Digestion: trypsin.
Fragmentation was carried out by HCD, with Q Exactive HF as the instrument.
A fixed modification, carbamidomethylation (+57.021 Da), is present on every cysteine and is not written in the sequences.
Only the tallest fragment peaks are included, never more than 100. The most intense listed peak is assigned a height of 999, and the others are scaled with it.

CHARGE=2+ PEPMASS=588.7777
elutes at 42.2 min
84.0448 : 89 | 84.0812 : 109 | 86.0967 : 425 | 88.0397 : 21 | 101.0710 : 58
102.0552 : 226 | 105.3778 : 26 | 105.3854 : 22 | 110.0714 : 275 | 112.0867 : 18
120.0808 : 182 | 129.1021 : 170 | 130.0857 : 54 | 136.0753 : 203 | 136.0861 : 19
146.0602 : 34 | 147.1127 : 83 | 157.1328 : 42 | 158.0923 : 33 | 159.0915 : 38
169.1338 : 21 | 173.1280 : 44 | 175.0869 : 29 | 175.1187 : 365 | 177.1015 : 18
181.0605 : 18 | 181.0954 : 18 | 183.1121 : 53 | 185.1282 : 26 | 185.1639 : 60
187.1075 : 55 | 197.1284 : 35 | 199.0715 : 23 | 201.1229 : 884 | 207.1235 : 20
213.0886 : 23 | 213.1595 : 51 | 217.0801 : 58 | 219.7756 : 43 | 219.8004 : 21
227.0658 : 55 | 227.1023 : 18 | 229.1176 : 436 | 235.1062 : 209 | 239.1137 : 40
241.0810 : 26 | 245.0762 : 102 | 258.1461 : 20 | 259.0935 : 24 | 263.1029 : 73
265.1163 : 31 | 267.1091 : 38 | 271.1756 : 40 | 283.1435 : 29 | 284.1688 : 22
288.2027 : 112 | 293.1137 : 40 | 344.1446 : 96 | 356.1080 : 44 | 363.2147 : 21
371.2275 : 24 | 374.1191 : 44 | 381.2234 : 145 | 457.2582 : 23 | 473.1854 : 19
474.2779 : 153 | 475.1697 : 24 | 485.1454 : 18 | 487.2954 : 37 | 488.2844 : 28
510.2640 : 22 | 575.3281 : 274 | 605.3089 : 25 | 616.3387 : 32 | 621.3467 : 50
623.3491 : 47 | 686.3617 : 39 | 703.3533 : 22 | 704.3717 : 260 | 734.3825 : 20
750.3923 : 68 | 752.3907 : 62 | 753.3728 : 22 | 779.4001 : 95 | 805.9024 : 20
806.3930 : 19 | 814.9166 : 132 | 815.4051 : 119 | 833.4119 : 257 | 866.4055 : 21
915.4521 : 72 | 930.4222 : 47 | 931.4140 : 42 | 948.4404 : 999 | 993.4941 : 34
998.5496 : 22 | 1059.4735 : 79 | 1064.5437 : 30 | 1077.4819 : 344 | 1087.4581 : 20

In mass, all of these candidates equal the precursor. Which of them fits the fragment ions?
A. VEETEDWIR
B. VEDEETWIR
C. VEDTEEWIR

B, peptide VEDEETWIR. Matched b and y fragment ions: 6 for A, 11 for B and 8 for C.

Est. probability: 99%
Matched peaks: y1 (175.12) | y2 (288.20) | y3 (474.28) | y4 (575.33) | y5 (704.37) | y6 (833.41) | y7 (948.44) | y8 (1077.48) | b2 (229.12) | b3 (344.14) | b4 (473.19) | y1-NH3 (158.09) | y2-NH3 (271.18) | y3-NH3 (457.26) | y5-H2O (686.36) | y6-H2O (815.41) | y7-H2O (930.42) | y7-NH3 (931.41) | y8-H2O (1059.47) | a2 (201.12) | internal-ED-CO (217.08) | internal-ED-H2O (227.07) | internal-EE-H2O (241.08) | internal-ED (245.08) | internal-EE (259.09) | internal-EDE-H2O (356.11) | internal-EDE (374.12) | Imm-E-H2O (84.04) | Imm-L/I (86.10) | Imm-D (88.04) | Imm-E (102.06) | Imm-R-NH3 (112.09) | Imm-W (159.09)